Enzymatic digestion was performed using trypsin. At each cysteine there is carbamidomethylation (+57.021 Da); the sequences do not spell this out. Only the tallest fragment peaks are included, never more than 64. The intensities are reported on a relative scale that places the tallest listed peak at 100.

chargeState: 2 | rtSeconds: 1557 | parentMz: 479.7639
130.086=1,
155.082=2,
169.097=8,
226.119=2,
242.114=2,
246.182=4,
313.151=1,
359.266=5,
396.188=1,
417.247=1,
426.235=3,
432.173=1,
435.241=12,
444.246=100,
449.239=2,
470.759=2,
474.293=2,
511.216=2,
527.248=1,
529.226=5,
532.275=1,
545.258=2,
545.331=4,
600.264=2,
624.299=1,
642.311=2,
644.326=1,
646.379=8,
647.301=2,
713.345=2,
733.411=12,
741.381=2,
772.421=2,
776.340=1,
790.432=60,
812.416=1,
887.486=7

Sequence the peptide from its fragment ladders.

A neutral mass of 957.513 Da follows from the precursor at m/z 479.7639 with charge 2+.

y-ion series, C-terminus onward, starting at 19.018 (water plus a proton):
y2 246.182: +227.164 = a gap consistent with K + V
y3 359.266: +113.084 = L/I
y4 474.293: +115.027 = D
y5 545.331: +71.038 = A
y6 646.379: +101.048 = T
y7 733.411: +87.032 = S
y8 790.432: +57.021 = G
y9 887.486: +97.054 = P
The gap from the last y ion to the whole peptide (MH+) is 71.03, which corresponds to A

Here is the b series, read from the N-terminus and starting from a proton (1.007):
b2 169.097: +168.090 = a gap consistent with A + P
b3 226.119: +57.022 = G
b4 313.151: +87.032 = S
b? 600.264: +287.113 = a gap consistent with T + W
b? 713.345: +113.081 = L/I
b? 812.416: +99.071 = V
How far from the last b ion to MH+ minus water? 128.09 = K

Match: APGSTADIVK, calculated mass 957.513 Da. Telling L from I takes more than these masses.

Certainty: 0.99
Identified fragments:
130.09,y1-NH3
155.08,internal PG
169.10,b2
226.12,b3
242.11,internal PGS
246.18,y2
313.15,b4
359.27,y3
396.19,b5-H2O
435.24,y9-H2O++
444.25,y9++
470.76,precursor-H2O++
474.29,y4
529.23,internal PGSTAD
545.33,y5
600.26,b7
646.38,y6
713.35,b8
733.41,y7
772.42,y8-H2O
790.43,y8
812.42,b9
887.49,y9
Likely also present: IKSM(ox)DAEDDIER [z=3] - y3 417.25, y4 532.28, y5 647.30, y6 776.34